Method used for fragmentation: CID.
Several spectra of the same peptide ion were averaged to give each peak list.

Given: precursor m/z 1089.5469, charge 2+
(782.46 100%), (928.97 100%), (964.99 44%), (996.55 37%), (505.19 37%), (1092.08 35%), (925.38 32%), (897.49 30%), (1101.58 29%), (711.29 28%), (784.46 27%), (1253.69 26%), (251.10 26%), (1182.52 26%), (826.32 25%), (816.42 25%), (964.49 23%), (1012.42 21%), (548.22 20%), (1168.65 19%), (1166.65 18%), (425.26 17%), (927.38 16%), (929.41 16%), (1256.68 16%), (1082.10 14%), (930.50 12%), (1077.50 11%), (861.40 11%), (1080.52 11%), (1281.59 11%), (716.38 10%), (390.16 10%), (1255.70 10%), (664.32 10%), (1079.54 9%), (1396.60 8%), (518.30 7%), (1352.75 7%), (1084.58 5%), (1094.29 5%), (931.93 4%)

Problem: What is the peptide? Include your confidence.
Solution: SYAPEYDVSGIVDPFLHIR
Confidence: firm, 99%

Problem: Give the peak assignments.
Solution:
425.26 → y3
782.46 → y6
897.49 → y7
996.55 → y8
1166.65 → y10
1253.69 → y11
1352.75 → y12
928.97 → y16(2+)
964.49 → y17(2+)
251.10 → b2
548.22 → b5
711.29 → b6
826.32 → b7
925.38 → b8
1012.42 → b9
1182.52 → b11
1281.59 → b12
1396.60 → b13
1080.52 → prec-H2O(2+)
390.16 → int PEY
505.19 → int PEYD
964.99 → y17(2+) isotope

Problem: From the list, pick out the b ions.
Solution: b2, b5, b6, b7, b8, b9, b11, b12 and b13.

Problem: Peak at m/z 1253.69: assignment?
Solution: m/z 1253.69 is y11: the last 11 residues (SGIVDPFLHIR), charge 1+.

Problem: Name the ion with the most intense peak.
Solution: That's y6 at m/z 782.46, in other words the last 6 residues (PFLHIR), charge 1+.